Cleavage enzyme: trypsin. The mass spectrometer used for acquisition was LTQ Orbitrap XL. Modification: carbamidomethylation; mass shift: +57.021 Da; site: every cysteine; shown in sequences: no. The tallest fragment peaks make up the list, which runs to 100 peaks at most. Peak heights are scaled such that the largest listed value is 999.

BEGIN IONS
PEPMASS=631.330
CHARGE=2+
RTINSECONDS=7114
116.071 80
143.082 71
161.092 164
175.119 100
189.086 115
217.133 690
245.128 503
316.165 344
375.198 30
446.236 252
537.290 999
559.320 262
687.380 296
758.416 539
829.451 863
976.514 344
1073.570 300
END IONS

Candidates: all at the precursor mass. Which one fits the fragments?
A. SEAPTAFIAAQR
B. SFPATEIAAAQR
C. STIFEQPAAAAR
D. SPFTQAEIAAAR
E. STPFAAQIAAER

Option: E; peptide: STPFAAQIAAER.

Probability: 0.99
What each peak is:
143.08 → internal-AA
161.09 → a2
175.12 → y1
189.09 → b2
217.13 → internal-PF-28
245.13 → internal-PF
316.17 → internal-PFA
375.20 → y3
446.24 → y4
537.29 → y10^2
559.32 → y5
687.38 → y6
758.42 → y7
829.45 → y8
976.51 → y9
1073.57 → y10